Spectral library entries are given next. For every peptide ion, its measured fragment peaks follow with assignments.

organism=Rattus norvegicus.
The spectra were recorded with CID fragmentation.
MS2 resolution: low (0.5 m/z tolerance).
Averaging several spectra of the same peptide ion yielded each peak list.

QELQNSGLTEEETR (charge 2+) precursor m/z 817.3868
808.40:100% = parent-H2O²⁺
799.70:48%
764.40:32% = y6
773.50:32%
934.40:24% = y8
1135.50:23% = y10
1021.50:18% = y9
801.00:14%
534.30:14% = y4
663.30:12% = y5
683.30:10% = b6-NH3
809.70:9%
798.70:9%
1376.50:8% = y12
790.70:8%
853.40:7% = b8-NH3
772.50:7%
1263.50:7% = y11
688.90:6% = y12²⁺
1136.50:6% = y10 M+1
596.40:6% = b5-NH3
765.40:6% = y6 M+1
1340.40:6%
722.20:6%
791.20:6%
276.20:5% = y2
877.40:5% = y7
405.30:5% = y3
1022.50:4% = y9 M+1
935.50:4% = y8 M+1
623.50:4%
954.30:4% = b9-NH3
1082.50:4% = b10-H2O
782.40:3%
371.30:3% = b3
1341.50:3%
632.40:3% = y11²⁺
1117.50:3% = y10-H2O
595.70:3%
1118.50:3%
Assignment confidence: 0.99

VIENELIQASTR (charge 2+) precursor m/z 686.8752
562.40:100% = y5
675.30:73% = y6
669.00:69%
434.30:52% = y4
659.20:45%
788.40:43% = y7
363.30:38% = y3
1010.40:36% = b9
811.30:34% = b7
670.00:32%
794.20:32%
677.60:30%
1160.60:27% = y10
651.40:26%
891.60:25%
652.30:23%
674.00:23%
1097.30:21%
581.00:21% = y10²⁺
939.40:20% = b8
676.30:20% = y6 M+1
1031.60:18% = y9
568.20:18% = b5-NH3
276.30:18% = y2
655.60:18%
664.60:17%
585.30:16% = b5
660.80:15%
563.40:14% = y5 M+1
678.40:14%
922.40:13% = b8-NH3
654.70:13%
670.90:12%
795.10:11%
663.30:11%
789.50:11% = y7 M+1
666.60:10%
571.50:10%
1011.50:10% = b9 M+1
1161.60:10% = y10 M+1
Assignment confidence: 0.99